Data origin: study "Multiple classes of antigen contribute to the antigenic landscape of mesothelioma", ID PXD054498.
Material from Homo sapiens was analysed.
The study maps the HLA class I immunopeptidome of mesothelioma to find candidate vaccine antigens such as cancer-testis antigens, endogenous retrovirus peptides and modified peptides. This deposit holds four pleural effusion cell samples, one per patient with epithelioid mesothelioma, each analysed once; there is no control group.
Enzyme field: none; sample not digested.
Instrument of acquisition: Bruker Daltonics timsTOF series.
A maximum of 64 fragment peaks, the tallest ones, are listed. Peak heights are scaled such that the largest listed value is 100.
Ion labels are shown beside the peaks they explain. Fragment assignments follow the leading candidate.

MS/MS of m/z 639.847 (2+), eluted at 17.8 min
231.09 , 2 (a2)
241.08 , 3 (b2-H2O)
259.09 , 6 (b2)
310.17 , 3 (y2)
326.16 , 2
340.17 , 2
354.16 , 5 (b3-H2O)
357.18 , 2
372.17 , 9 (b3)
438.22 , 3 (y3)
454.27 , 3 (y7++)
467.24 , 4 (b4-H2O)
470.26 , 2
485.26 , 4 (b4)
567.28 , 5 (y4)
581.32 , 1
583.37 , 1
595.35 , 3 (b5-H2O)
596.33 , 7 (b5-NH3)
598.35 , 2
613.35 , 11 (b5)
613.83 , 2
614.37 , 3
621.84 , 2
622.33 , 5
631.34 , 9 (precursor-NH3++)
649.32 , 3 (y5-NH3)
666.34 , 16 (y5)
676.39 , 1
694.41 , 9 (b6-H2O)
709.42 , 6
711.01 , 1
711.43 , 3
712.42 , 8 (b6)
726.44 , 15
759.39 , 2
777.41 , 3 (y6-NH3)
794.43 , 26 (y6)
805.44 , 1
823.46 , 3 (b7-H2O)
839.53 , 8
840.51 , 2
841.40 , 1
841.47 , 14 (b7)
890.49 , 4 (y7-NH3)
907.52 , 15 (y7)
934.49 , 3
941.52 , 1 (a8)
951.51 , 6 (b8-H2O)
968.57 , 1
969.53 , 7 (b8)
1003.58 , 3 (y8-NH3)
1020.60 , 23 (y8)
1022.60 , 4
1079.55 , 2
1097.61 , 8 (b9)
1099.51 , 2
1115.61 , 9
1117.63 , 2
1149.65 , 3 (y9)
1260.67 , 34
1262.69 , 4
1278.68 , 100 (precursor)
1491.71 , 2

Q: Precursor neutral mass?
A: M = (m/z − 1.00728) × 2 = 1277.679 Da.

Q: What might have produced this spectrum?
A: EEILKVEQKY
P(correct): 0.99

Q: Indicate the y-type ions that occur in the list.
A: y2, y3, y4, y5, y6, y7, y8 and y9.

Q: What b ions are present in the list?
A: b2, b3, b4, b5, b6, b7, b8 and b9.

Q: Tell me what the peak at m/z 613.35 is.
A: The ion b5 accounts for m/z 613.35: the first 5 residues (EEILK), charge 1+.

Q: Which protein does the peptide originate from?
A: Protein SET (SET, Q01105), residues 64 to 73 (other genes whose proteins hold it: 1).